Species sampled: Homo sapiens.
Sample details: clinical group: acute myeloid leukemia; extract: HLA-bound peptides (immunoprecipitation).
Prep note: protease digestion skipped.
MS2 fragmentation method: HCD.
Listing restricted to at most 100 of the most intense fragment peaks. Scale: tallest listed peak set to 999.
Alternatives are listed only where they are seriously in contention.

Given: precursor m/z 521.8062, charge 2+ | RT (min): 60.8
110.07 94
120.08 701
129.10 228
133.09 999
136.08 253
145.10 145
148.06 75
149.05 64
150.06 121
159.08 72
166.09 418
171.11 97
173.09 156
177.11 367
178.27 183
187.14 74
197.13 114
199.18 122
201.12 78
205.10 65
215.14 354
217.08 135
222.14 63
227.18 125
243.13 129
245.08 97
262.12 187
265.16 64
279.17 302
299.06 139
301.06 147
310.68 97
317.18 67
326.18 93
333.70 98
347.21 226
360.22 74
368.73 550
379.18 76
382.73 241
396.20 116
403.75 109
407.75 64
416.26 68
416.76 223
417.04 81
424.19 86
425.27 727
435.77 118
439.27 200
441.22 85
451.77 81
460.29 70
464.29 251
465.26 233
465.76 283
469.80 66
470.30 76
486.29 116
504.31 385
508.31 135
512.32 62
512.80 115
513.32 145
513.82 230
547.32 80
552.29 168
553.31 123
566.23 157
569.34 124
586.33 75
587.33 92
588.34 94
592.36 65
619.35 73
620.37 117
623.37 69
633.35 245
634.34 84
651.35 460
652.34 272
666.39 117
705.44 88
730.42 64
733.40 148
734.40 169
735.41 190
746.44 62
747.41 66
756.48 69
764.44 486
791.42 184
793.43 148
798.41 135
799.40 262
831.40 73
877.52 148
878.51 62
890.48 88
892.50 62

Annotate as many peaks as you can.
110.07: immonium H
120.08: immonium F
145.10: a2
166.09: y1
173.09: b2
279.17: y2
317.18: b6-H2O^2+
326.18: b6^2+
382.73: b7^2+
396.20: a4
424.19: b4
435.77: y7^2+
439.27: b8^2+
486.29: y8^2+
512.80: precursor-H2O^2+
552.29: b5
633.35: b6-H2O
634.34: b6-NH3
651.35: b6
746.44: b7-H2O
747.41: b7-NH3
756.48: y6
764.44: b7
877.52: b8

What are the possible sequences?
* ATNHKVLLF, probability 99%

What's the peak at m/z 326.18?
The peak at m/z 326.18 belongs to b6^2+, i.e. the first 6 residues (ATNHKV), charge 2+.

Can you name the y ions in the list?
y1, y2, y6, y7 and y8.

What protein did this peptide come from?
SWI/SNF-related matrix-associated actin-dependent regulator of chromatin subfamily A member 4 (SMARCA4, P51532), residues 1094 to 1102.